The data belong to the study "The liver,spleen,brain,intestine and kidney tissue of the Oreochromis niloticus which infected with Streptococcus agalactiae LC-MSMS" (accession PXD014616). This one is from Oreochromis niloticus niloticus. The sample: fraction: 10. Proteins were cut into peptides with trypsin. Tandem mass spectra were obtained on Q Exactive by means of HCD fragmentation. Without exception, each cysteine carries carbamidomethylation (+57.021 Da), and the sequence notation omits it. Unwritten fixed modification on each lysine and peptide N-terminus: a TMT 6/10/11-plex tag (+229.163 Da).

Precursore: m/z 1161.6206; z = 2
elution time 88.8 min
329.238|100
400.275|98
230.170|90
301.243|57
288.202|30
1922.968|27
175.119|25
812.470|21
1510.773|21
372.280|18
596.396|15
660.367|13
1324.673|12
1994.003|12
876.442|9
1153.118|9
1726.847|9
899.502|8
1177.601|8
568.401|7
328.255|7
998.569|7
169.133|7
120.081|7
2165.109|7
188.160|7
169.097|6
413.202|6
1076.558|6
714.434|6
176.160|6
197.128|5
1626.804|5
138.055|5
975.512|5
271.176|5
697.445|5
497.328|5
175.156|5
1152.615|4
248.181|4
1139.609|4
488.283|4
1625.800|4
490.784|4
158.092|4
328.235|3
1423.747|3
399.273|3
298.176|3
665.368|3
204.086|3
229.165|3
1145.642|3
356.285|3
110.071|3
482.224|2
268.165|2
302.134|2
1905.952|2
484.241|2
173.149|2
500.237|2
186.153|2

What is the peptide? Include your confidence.
VAPVTDSVFTTVSEATAELR, probability 99%

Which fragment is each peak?
b1 329.24, b2 400.28, intact tag 230.17, a1 301.24, y2 288.20, y18 1922.97, y1 175.12, b6 812.47, y14 1510.77, a2 372.28, b4 596.40, y6 660.37, y12 1324.67, y19 1994.00, y8 876.44, precursor-NH3++ 1153.12, y16 1726.85, b7 899.50, y11 1177.60, a4 568.40, b8 998.57, PV-CO internal 169.13, imm F 120.08, AP internal 169.10, PVTD internal 413.20, y10 1076.56, PV internal 197.13, y15 isotope 1626.80, y9 975.51, y2-NH3 271.18, b5 697.45, b3 497.33, precursor-H2O++ 1152.62, y4 488.28, y15 1625.80, y1-NH3 158.09, y13 1423.75, PVT internal 298.18, b9 1145.64, APV internal 268.17, DSV internal 302.13, y18-NH3 1905.95, PVTDS internal 500.24